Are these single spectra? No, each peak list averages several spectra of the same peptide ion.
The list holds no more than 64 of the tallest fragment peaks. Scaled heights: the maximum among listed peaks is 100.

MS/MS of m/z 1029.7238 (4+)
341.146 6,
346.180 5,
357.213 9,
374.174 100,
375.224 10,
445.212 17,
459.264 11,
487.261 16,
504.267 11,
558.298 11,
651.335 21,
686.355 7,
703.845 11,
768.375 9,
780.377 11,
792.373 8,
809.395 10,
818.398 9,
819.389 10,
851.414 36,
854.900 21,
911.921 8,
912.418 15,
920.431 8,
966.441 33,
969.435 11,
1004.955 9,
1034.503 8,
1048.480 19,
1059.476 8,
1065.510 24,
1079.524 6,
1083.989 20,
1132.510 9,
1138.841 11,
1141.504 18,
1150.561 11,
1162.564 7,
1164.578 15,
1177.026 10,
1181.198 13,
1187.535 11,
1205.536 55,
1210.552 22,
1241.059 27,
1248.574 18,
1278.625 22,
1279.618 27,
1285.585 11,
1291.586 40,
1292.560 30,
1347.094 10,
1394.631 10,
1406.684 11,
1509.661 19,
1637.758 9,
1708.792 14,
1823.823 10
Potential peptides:
1) LMEIAQQQHAQQQTAGADASANN(deam)AKDDDVVDAEFEEVK (confidence 80%)
2) LMEIAQQQHAQQQTAGADASAN(deam)NAKDDDVVDAEFEEVK (confidence 20%)
Annotation for the leading candidate:
- a3, 346.18
- y3-H2O, 357.21
- b3, 374.17
- y3, 375.22
- int(MEIA), 445.21
- a4, 459.26
- b4, 487.26
- y4, 504.27
- b5, 558.30
- y5, 651.34
- b6, 686.36
- b12²⁺, 703.85
- y6, 780.38
- b14-H2O²⁺, 809.40
- b14²⁺, 818.40
- y14²⁺, 819.39
- y7, 851.41
- y15²⁺, 854.90
- y16²⁺, 912.42
- y8, 966.44
- y17²⁺, 969.44
- y18²⁺, 1004.96
- y19²⁺, 1048.48
- y9, 1065.51
- b9, 1079.52
- y20²⁺, 1083.99
- y21²⁺, 1141.50
- b10, 1150.56
- y10, 1164.58
- y22²⁺, 1177.03
- y23²⁺, 1205.54
- y34³⁺, 1210.55
- y24²⁺, 1241.06
- b11, 1278.63
- y11, 1279.62
- y25²⁺, 1291.59
- y26-NH3²⁺, 1347.09
- y12, 1394.63
- b12, 1406.68
- y13, 1509.66
- y14, 1637.76
- y15, 1708.79
- y16, 1823.82

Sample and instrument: The biological source of the sample is Escherichia coli. MS2 fragmentation method: HCD.